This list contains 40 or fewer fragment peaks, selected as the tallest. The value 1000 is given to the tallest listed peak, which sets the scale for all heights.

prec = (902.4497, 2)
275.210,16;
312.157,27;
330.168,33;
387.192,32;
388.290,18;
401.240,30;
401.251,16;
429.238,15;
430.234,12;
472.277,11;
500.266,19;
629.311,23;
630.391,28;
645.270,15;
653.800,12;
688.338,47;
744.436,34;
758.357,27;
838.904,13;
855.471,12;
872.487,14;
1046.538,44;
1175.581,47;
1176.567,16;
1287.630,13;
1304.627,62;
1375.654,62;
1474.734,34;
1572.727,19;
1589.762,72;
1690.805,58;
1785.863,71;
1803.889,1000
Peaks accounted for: 275.210 [y2] | 388.290 [y3] | 630.391 [y5] | 744.436 [y6] | 872.487 [y7] | 1046.538 [y8] | 1175.581 [y9] | 1304.627 [y10] | 1375.654 [y11] | 688.338 [y11^2] | 1474.734 [y12] | 1589.762 [y13] | 1690.805 [y14] | 330.168 [b3] | 429.238 [b4] | 500.266 [b5] | 629.311 [b6] | 758.357 [b7] | 855.471 [y7-NH3] | 1572.727 [y13-NH3] | 312.157 [b3-H2O] | 401.240 [a4] | 472.277 [a5] | 1803.889 [parent]
Matches:
1. LTDVAEEC[+71.0371]QNNQLKK (prob. 99%)
PTMs: propionamide on C8
Elemental formula: C74H126N22O28S
Monoisotopic mass: 1802.8833 Da
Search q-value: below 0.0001
From protein: 1-phosphatidylinositol 4,5-bisphosphate phosphodiesterase beta-1 (PLCB1, Q9NQ66)
Protein's organism: Homo sapiens
Residues the ladder does not order: N11-Q12

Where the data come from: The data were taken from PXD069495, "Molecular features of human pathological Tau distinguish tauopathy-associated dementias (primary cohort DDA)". Sample source (organism): Homo sapiens. Experimental condition: material: cerebral cortex; clinical group: chronic traumatic encephalopathy; extract: sarkosyl-insoluble fraction. Protease used: trypsin. Tandem mass spectra were obtained on timsTOF Pro.